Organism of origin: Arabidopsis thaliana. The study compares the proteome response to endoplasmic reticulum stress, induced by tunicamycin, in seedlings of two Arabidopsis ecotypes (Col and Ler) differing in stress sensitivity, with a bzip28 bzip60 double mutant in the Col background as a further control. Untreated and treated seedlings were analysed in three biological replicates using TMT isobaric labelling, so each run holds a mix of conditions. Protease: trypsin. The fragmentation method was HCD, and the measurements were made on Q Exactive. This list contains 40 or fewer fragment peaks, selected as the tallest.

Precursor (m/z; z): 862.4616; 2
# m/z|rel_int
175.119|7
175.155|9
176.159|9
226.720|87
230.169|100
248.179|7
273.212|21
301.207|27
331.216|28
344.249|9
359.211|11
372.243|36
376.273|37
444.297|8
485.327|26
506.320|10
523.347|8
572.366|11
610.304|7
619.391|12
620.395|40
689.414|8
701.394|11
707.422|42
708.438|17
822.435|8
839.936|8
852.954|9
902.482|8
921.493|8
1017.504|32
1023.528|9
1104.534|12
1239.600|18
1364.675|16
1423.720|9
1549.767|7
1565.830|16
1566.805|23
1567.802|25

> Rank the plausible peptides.
(tmt)-AAISESNDSPFK(tmt) (99%)

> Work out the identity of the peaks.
{"230.17": "tag ion", "273.21": "a1", "301.21": "b1", "344.25": "a2", "372.24": "b2", "376.27": "y1", "485.33": "b3", "506.32": "y2-NH3", "523.35": "y2", "572.37": "b4", "620.40": "y3", "689.41": "y4-H2O", "701.39": "b5", "707.42": "y4", "902.48": "b7", "1017.50": "b8", "1023.53": "y7", "1104.53": "b9", "1239.60": "y9", "1423.72": "y11"}

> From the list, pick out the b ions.
b1, b2, b3, b4, b5, b7, b8 and b9.

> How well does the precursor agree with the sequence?
Error -6.2 ppm vs. calculated m/z 862.4670.

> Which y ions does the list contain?
y1, y2, y3, y4, y7, y9 and y11.